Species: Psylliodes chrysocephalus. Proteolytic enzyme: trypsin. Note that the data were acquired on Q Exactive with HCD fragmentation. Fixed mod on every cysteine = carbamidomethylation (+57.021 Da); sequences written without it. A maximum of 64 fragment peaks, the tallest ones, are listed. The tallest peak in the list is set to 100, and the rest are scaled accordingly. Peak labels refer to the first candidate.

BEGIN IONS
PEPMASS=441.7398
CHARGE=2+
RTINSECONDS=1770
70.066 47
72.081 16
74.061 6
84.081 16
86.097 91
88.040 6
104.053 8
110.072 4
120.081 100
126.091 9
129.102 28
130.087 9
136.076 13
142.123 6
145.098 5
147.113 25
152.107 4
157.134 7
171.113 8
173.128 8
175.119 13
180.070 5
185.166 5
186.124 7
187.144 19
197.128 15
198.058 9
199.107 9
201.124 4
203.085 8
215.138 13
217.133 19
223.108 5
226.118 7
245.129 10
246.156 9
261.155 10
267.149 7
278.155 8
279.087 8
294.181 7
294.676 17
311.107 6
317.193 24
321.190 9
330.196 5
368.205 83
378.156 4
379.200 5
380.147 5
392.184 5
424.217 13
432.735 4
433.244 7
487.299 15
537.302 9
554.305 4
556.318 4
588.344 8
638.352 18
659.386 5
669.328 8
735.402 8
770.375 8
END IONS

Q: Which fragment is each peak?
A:
  120.081 imm F
  86.097 imm L/I
  368.205 y6++
  70.066 imm P
  129.102 y1-H2O+
  147.113 y1+
  217.133 a2+
  187.144 internal TL-CO
  638.352 y5+
  84.081 imm K-NH3
  197.128 internal TL-H2O
  215.138 internal TL
  136.076 imm Y
  424.217 y3+
  261.155 y2+
  245.129 b2+
  130.087 y1-NH3+
  199.107 internal PT
  537.302 y4+
  735.402 y6+
  171.113 internal PT-CO
  74.061 imm T
  432.735 p-H2O++

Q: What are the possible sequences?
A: FPTLYNK (99%)

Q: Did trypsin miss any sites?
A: Zero.

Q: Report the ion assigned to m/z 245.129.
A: m/z 245.129: b2+, the first 2 residues (FP), charge 1+.

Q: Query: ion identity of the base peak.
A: m/z 120.081 is identified as imm F, representing the immonium ion of phenylalanine.